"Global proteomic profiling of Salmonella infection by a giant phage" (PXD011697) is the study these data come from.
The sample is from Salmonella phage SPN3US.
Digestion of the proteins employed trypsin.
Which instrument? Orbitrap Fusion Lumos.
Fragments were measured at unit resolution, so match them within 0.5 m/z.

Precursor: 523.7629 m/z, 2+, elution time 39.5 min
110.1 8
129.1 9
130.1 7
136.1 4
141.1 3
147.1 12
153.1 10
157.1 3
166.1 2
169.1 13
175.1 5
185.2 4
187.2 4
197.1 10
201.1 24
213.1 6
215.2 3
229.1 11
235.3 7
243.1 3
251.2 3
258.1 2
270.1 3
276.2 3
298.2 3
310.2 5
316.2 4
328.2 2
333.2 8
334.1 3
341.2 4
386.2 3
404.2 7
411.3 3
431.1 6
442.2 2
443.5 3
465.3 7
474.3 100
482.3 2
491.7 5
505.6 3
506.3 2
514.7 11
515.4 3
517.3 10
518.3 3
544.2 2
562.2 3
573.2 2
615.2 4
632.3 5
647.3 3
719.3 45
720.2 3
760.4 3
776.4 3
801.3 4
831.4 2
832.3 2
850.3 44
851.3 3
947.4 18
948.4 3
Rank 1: VPMSDLAGEK
Confidence: 0.99
Formula: C44H75N11O16S
Mass error: -0.1 ppm
Cleavages seen: 9 of 9
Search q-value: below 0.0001
Residues the ladder does not order: none
Assigned peaks: 129.1 (y1-H2O), 147.1 (y1), 169.1 (a2), 197.1 (b2), 258.1 (y2-H2O), 276.2 (y2), 310.2 (b3-H2O), 316.2 (y3-NH3), 328.2 (b3), 333.2 (y3), 386.2 (y4-H2O), 404.2 (y4), 474.3 (y9(2+)), 514.7 (p-H2O(2+)), 517.3 (y5), 518.3 (y5 iso1), 632.3 (y6), 719.3 (y7), 720.2 (y7 iso1), 850.3 (y8), 851.3 (y8 iso1), 947.4 (y9), 948.4 (y9 iso1)